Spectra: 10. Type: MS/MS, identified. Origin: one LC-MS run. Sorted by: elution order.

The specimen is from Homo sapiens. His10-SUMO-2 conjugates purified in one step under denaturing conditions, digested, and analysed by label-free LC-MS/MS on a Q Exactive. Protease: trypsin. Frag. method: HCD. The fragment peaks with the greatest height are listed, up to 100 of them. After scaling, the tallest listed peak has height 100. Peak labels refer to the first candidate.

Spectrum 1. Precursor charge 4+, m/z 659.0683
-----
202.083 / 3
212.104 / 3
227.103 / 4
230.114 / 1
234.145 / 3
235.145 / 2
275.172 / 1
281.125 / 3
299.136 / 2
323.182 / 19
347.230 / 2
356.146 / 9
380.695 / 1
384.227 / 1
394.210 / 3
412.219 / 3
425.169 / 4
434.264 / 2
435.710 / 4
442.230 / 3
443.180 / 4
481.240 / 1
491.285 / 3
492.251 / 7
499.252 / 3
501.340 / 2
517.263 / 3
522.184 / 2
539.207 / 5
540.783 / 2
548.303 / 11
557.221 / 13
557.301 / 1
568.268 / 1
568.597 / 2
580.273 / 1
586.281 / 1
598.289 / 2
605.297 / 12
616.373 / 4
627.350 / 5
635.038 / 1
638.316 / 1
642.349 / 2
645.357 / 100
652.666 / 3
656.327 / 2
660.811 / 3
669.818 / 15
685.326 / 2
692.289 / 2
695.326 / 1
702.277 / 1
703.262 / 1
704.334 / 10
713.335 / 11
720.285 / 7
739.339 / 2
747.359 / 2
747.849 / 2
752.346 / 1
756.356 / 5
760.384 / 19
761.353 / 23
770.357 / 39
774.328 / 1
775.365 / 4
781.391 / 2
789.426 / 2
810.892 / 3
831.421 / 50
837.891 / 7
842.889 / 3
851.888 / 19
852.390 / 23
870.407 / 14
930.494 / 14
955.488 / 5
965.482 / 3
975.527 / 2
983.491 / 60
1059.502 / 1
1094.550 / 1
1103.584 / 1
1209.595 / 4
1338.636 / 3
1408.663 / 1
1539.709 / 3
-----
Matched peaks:
ion	m/z
y7	645.357
b9	983.491
y9	831.421
b14^2	770.357
b14-18^2	761.353
b8-18	852.390
y7^2	323.182
b15^2	851.888
y8	760.384
b12^2	669.818
b8	870.407
y10	930.494
PEESN internal	557.221
b11^2	605.297
y6	548.303
b13^2	713.335
b13-18^2	704.334
PEE internal	356.146
PEESNY internal	720.285
b9^2	492.251
y7-18	627.350
b11	1209.595
PEES internal	443.180
PE internal	227.103
b8^2	435.710
b14	1539.709
b12	1338.636
y2	234.145
PGGSL internal	412.219
PGG internal	212.104
PGGSLS internal	499.252
b9-18	965.482
y5	491.285
SN internal	202.083
b12-18^2	660.811
b15-18^2	842.889
b15^3 isotope	568.597
y3	347.230
PGGS internal	299.136
y4	434.264
b10^2	540.783
b15^3	568.268
y8^2	380.695
Hits:
  TTSHTRGEIPEESNYVADPGGSLSK at M+1: high
Modified residues: none

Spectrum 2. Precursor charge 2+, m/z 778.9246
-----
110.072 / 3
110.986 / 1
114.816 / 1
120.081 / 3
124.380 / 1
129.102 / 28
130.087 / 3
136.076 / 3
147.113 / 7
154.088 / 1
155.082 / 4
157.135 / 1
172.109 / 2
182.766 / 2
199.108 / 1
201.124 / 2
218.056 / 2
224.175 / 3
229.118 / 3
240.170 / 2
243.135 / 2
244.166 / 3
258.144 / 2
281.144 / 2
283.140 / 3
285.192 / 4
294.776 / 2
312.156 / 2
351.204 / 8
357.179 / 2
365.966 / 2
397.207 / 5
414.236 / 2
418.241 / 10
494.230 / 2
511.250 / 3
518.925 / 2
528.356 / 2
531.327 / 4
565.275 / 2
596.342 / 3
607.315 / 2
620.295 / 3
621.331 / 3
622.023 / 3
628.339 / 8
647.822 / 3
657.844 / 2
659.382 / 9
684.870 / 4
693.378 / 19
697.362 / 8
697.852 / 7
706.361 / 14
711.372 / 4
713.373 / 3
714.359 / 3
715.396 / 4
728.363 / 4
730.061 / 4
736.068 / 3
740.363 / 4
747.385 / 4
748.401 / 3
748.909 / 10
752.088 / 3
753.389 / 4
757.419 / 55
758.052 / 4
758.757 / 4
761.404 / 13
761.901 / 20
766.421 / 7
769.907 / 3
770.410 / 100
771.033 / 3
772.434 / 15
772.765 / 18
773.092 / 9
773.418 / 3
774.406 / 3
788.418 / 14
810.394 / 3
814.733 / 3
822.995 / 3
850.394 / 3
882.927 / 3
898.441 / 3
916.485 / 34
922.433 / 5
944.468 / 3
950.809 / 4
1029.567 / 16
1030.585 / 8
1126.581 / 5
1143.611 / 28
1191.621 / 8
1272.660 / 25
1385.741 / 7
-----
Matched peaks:
ion	m/z
prec-17^2	770.410
y7	916.485
y9	1143.611
y1-18	129.102
y10	1272.660
y11^2	693.378
y8	1029.567
y6	788.418
y3	418.241
y5	659.382
b11-17^2	697.362
y1	147.113
y11	1385.741
b3-17	397.207
y9-17	1126.581
y4	531.327
b2	285.192
b4-17	511.250
prec-18^2	769.907
y1-17	130.087
IEN internal	357.179
b3	414.236
IE internal	243.135
b1	172.109
Hits:
  [+43.0058]-KIENLQEQLRDK: very high
Modified residues: carbamylation on the N-terminus

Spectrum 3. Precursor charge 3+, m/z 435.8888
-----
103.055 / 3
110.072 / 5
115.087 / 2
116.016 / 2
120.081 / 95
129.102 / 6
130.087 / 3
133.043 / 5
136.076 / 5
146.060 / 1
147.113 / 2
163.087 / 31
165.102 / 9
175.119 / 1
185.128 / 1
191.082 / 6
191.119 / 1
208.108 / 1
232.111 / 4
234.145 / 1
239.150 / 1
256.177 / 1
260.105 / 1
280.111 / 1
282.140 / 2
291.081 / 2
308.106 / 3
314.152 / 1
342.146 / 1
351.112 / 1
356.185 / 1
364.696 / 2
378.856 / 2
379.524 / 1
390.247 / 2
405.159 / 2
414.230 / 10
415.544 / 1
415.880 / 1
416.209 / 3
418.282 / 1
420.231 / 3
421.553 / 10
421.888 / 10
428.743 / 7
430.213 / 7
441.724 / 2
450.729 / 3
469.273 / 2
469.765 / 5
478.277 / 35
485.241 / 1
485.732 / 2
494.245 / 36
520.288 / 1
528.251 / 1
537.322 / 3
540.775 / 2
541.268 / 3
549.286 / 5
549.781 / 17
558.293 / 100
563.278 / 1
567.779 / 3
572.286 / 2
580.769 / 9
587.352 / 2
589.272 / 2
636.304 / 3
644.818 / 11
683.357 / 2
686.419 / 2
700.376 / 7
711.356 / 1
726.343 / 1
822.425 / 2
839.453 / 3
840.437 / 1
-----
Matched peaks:
ion	m/z
y8^2	558.293
imm. F	120.081
y7^2	478.277
a1	163.087
y8-17^2	549.781
prec-17^3	430.213
y6^2	428.743
y5	700.376
y1-18	129.102
b1	191.082
imm. C(cam)	133.043
imm. Y	136.076
y7-17^2	469.765
y8-18^2	549.286
C[+57.0215]V-28 internal	232.111
y1-17	130.087
C[+57.0215]VR internal	416.209
y6-17^2	420.231
y6-17	839.453
y1	147.113
y7-18^2	469.273
y3	390.247
y5-17	683.357
C[+57.0215]V internal	260.105
b7-17^2	528.251
y4-17	520.288
y2	234.145
b2	351.112
VR internal	256.177
Hits:
  [+43.0058]-FC[+57.0215]VRYFRSK: very high
Modified residues: carbamylation on the N-terminus and carbamidomethylation on C2

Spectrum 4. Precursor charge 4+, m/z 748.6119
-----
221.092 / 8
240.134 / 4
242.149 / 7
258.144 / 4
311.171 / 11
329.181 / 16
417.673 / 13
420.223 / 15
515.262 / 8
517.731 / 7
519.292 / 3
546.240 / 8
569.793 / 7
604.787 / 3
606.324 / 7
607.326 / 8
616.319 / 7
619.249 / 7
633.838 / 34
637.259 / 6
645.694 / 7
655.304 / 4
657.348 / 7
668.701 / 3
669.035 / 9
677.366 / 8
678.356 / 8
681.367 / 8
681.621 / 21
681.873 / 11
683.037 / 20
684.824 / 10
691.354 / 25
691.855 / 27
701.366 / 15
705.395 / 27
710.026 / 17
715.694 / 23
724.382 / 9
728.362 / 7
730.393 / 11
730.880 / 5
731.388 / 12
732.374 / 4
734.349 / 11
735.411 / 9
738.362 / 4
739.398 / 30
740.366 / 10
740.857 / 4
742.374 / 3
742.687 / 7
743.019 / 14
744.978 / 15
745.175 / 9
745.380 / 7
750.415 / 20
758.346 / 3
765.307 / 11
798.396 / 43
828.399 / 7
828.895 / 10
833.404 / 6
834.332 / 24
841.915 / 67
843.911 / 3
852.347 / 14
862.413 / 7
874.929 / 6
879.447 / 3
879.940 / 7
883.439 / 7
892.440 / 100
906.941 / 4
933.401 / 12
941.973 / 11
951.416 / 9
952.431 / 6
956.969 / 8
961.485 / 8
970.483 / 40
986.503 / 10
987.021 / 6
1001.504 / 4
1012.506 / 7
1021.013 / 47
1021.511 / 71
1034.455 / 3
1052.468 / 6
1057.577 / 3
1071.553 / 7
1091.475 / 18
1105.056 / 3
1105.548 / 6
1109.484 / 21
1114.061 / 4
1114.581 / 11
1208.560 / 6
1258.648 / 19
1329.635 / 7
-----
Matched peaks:
ion	m/z
y15^2	892.440
y18^2 isotope	1021.511
y14^2	841.915
y18^2	1021.013
y13^2	798.396
y17^2	970.483
y10^2	633.838
y11^2 isotope	691.855
y11^2	691.354
b9-18	834.332
b12	1109.484
b12-18	1091.475
b9	852.347
b10-18	933.401
y16^2	941.973
b10	951.416
y17-18^2	961.485
b2	221.092
b7-18	619.249
y15-18^2	883.439
b13	1208.560
y14-17^2	833.404
y20-17^2	1105.548
b7	637.259
b11	1052.468
VTG internal	258.144
VTG-18 internal	240.134
y20^2	1114.061
y20-18^2	1105.056
b11-18	1034.455
Hits:
  YGSGSGQQSVTGVTSVDDSNSYWRIRGK: high
Modified residues: none

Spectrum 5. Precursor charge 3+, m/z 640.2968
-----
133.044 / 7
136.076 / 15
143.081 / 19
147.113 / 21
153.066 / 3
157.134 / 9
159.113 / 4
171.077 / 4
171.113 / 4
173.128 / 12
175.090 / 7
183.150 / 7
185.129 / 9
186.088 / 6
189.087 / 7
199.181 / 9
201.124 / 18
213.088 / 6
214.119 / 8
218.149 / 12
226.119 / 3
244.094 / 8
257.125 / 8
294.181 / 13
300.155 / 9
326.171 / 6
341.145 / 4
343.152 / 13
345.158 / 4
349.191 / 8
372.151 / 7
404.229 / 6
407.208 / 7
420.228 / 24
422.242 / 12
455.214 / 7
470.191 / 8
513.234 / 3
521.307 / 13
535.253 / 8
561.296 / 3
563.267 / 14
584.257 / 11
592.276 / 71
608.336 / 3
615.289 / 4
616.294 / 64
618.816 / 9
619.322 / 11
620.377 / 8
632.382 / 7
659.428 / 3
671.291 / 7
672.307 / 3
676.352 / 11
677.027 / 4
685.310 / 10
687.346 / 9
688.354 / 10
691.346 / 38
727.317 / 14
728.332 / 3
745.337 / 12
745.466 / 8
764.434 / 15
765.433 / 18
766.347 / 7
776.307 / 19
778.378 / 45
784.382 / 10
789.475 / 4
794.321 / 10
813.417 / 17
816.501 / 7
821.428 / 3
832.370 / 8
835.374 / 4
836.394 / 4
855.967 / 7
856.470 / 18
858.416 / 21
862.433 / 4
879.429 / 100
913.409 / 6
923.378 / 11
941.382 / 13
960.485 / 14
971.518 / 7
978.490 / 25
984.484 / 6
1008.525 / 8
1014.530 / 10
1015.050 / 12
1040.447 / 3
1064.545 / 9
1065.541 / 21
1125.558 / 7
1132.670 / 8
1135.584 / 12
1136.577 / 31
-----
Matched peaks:
ion	m/z
y9	879.429
y6	592.276
y8	778.378
y7	691.346
y10	978.490
y4	420.228
y1	147.113
b7-18	776.307
y2-17	201.124
y10-18	960.485
b8	941.382
y2	218.149
b8-18	923.378
y13-17^2	685.310
b7	794.321
a2	157.134
b2	185.129
GDA internal	244.094
y5	535.253
y3	349.191
y11	1125.558
imm. C(cam)	133.044
b3	345.158
b9	1040.447
y14-18^2	728.332
Hits:
  LAC[+57.0215]TSC[+57.0215]TFVTSVGDAMAK: very high
Modified residues: carbamidomethylation on C3 and carbamidomethylation on C6

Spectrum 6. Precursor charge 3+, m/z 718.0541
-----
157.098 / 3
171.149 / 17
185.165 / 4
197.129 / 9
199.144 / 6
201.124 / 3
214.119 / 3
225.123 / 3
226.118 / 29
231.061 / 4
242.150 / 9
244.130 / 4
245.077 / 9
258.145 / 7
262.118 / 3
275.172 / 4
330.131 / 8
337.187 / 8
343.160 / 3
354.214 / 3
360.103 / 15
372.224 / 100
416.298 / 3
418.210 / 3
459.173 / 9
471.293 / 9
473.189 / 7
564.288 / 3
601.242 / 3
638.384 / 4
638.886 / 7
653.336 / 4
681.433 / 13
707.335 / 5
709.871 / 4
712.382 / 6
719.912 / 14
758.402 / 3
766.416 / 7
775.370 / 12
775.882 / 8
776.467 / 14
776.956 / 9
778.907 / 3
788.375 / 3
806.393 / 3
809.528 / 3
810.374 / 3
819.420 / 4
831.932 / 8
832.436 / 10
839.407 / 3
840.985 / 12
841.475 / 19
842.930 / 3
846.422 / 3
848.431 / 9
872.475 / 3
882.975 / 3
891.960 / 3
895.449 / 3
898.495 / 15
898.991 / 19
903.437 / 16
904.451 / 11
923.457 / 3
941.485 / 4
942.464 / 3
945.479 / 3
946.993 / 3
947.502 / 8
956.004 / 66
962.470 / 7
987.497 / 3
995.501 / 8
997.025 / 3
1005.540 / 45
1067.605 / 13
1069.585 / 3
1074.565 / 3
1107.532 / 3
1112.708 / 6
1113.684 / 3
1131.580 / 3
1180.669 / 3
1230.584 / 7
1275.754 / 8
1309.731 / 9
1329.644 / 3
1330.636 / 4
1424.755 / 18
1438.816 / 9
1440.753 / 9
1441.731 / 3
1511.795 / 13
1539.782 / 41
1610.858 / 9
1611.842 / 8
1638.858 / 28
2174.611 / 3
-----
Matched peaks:
ion	m/z
y3	372.224
y15^2	956.004
y16^2	1005.540
PQ internal	226.118
y14^2 isotope	898.991
y14^2	898.495
DDE internal	360.103
y11^2	719.912
y12^2	776.467
y6	681.433
y13^2	840.985
b13-18^2	832.436
y4	471.293
VP internal	197.129
b2	242.150
VDDE internal	459.173
y11	1438.816
DE internal	245.077
y15-17^2	947.502
y10	1275.754
VDD internal	330.131
b12-18^2	775.882
DDEI internal	473.189
y2-17	258.145
prec-17^3	712.382
y9	1112.708
y2	275.172
DD internal	231.061
y10^2	638.384
y16-17^2	997.025
y15-18^2	946.993
y3-18	354.214
y7	809.528
b5	601.242
Hits:
  [+43.0058]-VVDDEIYYFRKPIVPQK: very high
Modified residues: carbamylation on the N-terminus

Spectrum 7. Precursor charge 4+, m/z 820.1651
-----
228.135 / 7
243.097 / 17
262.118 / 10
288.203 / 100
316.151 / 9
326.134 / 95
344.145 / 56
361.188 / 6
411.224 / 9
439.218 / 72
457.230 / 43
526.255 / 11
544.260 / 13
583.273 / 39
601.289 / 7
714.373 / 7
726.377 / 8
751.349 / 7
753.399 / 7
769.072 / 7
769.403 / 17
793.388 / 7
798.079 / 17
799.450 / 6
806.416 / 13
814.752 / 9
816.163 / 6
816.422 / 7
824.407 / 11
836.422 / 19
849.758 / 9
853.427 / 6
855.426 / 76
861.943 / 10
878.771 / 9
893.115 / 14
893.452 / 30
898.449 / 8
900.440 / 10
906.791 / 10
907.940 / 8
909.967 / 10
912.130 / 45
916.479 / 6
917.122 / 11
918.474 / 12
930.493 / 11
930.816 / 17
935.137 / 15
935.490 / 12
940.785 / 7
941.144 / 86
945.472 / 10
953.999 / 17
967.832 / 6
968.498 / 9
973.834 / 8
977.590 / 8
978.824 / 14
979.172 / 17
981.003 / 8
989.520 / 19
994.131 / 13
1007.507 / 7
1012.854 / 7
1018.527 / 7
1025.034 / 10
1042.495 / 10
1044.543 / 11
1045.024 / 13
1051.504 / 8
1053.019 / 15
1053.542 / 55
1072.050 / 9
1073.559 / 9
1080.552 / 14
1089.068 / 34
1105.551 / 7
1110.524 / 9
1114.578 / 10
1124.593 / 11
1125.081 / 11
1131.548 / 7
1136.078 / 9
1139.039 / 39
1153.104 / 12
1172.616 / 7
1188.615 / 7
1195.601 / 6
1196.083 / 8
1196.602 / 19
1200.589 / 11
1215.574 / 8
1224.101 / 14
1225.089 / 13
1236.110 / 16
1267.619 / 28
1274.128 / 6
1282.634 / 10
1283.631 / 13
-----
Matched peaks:
ion	m/z
y2	288.203
b3-18	326.134
y30^3	941.144
y27^3	855.426
b4-18	439.218
b3	344.145
y21^2	1053.542
y29^3	912.130
b4	457.230
b6-18	583.273
y22^2	1089.068
y28^3 isotope	893.452
y19^2	989.520
y26^3	836.422
y25^2	1196.602
y25^3	798.079
b2	243.097
y18^2	953.999
y24^3 isotope	769.403
y31^3	978.824
y28^3	893.115
y22-17^2	1080.552
b5	544.260
y21-17^2	1045.024
y17^2	918.474
y24^2	1153.104
y21-18^2	1044.543
y23^2	1124.593
b5-18	526.255
y18-17^2	945.472
y16^2	861.943
y27^2	1282.634
y20^2	1025.034
y17-17^2	909.967
a3	316.151
y19-17^2	981.003
y22^3	726.377
GLG internal	228.135
y24^3	769.072
b7	714.373
b6	601.289
y27-17^2	1274.128
y16-17^2	853.427
Hits:
  [+42.0106]-AETLSGLGDSGAAGAAALSSASSETGTRRLSDLR: very high
Modified residues: acetylation on the N-terminus

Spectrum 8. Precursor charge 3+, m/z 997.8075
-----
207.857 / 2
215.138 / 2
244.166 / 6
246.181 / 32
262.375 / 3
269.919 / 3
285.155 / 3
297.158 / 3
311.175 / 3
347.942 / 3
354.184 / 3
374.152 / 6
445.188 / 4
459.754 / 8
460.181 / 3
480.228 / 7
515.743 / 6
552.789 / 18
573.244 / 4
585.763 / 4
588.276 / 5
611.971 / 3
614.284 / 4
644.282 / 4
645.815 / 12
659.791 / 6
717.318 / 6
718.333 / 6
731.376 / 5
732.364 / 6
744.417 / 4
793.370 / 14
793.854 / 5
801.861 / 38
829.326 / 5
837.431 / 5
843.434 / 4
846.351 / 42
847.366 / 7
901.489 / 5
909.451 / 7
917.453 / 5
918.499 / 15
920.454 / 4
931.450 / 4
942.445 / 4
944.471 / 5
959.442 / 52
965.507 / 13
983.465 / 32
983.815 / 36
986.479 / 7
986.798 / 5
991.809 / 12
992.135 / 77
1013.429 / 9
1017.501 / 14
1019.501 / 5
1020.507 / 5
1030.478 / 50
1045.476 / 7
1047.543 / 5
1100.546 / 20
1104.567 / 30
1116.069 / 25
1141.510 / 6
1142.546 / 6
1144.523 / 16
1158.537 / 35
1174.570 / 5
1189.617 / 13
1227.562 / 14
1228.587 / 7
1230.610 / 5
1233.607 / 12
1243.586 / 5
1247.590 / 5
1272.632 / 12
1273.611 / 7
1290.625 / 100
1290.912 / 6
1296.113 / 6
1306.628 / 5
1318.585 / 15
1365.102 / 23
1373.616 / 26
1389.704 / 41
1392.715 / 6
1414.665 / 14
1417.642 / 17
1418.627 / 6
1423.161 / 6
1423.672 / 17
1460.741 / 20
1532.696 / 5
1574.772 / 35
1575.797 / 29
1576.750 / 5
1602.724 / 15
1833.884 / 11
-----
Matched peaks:
ion	m/z
y12	1290.625
prec-17^3	992.135
b7	959.442
b8	1030.478
b6	846.351
y13	1389.704
b13^2	801.861
b9	1158.537
y15	1574.772
y2	246.181
y10	1104.567
b24^2	1373.616
b24-17^2	1365.102
y14	1460.741
y10^2	552.789
b25^2 isotope	1423.672
b11	1417.642
b10	1318.585
b13	1602.724
y8	918.499
b25-17^2	1414.665
y12^2	645.815
y12-18	1272.632
y11	1233.607
prec-18^3	991.809
y17	1833.884
y8^2	459.754
y12-17	1273.611
b7^2	480.228
C[+57.0215]VN internal	374.152
b25^2	1423.161
b8^2	515.743
b9-17	1141.510
b5	717.318
b10^2	659.791
b6-17	829.326
b4	588.276
y16^2	837.431
y17^2	917.453
y8-17	901.489
y9	1047.543
a7	931.450
C[+57.0215]VNA internal	445.188
VNA internal	285.155
Hits:
  [+43.0058]-RMAWEEIAQC[+57.0215]VNAVGEGEQRTGTEVK: very high
Modified residues: carbamylation on the N-terminus and carbamidomethylation on C10

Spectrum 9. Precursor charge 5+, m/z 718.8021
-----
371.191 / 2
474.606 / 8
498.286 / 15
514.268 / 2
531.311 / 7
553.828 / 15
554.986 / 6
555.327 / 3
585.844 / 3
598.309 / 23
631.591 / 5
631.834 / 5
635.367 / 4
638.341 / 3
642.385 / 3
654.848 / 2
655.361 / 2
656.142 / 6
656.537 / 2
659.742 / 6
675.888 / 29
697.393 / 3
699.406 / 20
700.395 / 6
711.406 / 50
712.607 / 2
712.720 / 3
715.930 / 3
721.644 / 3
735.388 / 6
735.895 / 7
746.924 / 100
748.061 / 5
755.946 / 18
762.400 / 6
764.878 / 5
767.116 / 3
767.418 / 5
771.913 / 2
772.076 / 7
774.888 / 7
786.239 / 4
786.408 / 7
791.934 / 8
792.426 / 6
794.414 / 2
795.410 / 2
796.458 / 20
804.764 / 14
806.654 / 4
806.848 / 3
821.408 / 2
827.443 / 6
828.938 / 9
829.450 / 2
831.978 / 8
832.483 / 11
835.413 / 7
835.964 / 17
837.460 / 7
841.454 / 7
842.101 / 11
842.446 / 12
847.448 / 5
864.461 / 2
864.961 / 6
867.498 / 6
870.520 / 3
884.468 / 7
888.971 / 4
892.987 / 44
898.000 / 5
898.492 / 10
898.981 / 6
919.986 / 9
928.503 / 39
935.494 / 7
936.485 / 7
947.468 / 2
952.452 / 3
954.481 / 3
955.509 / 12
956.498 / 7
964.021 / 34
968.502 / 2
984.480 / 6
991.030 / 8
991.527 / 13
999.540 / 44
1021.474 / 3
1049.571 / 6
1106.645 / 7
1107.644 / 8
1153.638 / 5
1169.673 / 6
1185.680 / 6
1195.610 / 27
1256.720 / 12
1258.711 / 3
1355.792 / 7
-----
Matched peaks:
ion	m/z
b14^2	746.924
b13^2	711.406
y17^2	999.540
y14^2	892.987
y15^2	928.503
y16^2	964.021
b12^2	675.888
y11^2	699.406
b15^2	796.458
y12^2	755.946
y13^2	835.964
b10^2	553.828
b14^3	498.286
y17-17^2 isotope	991.527
y16-17^2	955.509
b16^2 isotope	832.483
y15-17^2	919.986
y17-17^2	991.030
b16^2	831.978
b10 isotope	1107.644
b13^3	474.606
b10	1106.645
y14-17^2	884.468
b15^3	531.311
b16^3	554.986
b11-18	1185.680
y13-17^2	827.443
b17^2	867.498
prec^4	898.000
y9^2	585.844
y10^2	642.385
Hits:
  HVSPLIGRFVPFAAVAAANC[+57.0215]INIPLMRQRELK at M+1: high
Modified residues: carbamidomethylation on C20

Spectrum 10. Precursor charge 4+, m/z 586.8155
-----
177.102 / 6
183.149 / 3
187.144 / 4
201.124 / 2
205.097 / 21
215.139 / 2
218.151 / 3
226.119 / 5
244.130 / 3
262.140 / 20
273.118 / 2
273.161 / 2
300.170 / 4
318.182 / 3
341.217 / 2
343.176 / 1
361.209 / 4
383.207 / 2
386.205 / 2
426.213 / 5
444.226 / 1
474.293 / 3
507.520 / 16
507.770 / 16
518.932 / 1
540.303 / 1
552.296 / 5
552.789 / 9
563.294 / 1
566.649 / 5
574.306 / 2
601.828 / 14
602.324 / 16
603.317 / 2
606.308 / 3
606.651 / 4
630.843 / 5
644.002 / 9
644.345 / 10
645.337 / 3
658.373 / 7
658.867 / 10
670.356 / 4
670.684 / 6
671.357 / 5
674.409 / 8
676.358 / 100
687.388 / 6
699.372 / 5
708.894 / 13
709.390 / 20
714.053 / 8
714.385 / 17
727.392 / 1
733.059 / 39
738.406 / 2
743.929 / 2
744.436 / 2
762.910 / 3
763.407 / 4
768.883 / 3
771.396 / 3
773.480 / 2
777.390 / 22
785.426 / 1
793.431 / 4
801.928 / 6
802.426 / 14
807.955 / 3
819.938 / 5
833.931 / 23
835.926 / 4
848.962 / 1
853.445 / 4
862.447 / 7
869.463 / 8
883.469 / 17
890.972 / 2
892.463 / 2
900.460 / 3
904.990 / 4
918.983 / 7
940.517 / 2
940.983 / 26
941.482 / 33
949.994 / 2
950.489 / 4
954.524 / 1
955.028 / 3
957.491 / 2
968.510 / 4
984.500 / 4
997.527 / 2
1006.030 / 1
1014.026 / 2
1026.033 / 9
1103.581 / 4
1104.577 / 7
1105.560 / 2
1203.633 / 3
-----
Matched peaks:
ion	m/z
y17^3	676.358
y19^3	733.059
b2	205.097
y2	262.140
y18^3 isotope	714.385
y17^4 isotope	507.770
y17^4	507.520
y16^3	644.002
y18^3	714.053
b15-18^2	862.447
a2	177.102
y3	361.209
b3-18	300.170
b14^2	835.926
y4	474.293
y11^2	645.337
y2-18	244.130
y15-17^2	900.460
b3	318.182
y7-18	771.396
y15^3	606.308
y7-18^2	386.205
y17^2	1014.026
y14^3	563.294
Hits:
  FGLPLERLEC[+57.0215]IARDAELVDK: very high
Modified residues: carbamidomethylation on C10